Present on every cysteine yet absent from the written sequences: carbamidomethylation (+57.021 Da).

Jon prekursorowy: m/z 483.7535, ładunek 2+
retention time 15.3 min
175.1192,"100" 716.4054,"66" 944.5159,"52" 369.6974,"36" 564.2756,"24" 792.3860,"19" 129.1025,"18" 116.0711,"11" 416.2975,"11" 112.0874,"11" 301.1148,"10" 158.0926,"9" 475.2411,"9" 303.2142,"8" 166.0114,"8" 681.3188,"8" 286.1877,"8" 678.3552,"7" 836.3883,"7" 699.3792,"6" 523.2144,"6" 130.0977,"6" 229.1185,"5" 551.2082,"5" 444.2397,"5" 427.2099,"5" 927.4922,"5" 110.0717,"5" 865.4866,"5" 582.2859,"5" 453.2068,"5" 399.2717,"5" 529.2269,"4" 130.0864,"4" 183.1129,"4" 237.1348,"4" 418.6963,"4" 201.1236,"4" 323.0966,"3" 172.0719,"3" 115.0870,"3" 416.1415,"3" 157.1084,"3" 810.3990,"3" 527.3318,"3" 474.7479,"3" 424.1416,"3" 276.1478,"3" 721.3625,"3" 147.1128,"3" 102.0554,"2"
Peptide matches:
#1 LDGNEIKR with a sodium ion in place of a proton (+21.982 Da) (unlocalised) (good, 90%)
Organism: Mus musculus
Fragment assignments: 175.12 y_1 | 716.41 y_6 | 792.39 b_7 | 416.30 y_3 | 112.09 imm(R-NH3) | 301.11 int(GNE) | 158.09 y_1-NH3 | 475.24 precursor-NH3 2+ | 303.21 y_2 | 286.19 y_2-NH3 | 836.39 y_7-NH3 | 699.38 y_6-NH3 | 523.21 a_5 | 551.21 b_5 | 427.21 y_7 2+ | 399.27 y_3-NH3 | 418.70 y_7-NH3 2+ | 172.07 int(GN) | 157.11 y_1-H2O | 527.33 y_4-H2O | 474.75 precursor-H2O 2+ | 102.06 imm(E)

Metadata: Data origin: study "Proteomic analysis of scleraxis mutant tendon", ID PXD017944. Sample source (organism): Mus musculus. Experimental condition: material: plantaris tendon; genotype: wild type; treatment: mechanical overload; time: 14 days overload; extract: 4 M guanidine-HCl soluble fraction. Protein cleavage by trypsin. Mass spectrometer used: Q Exactive.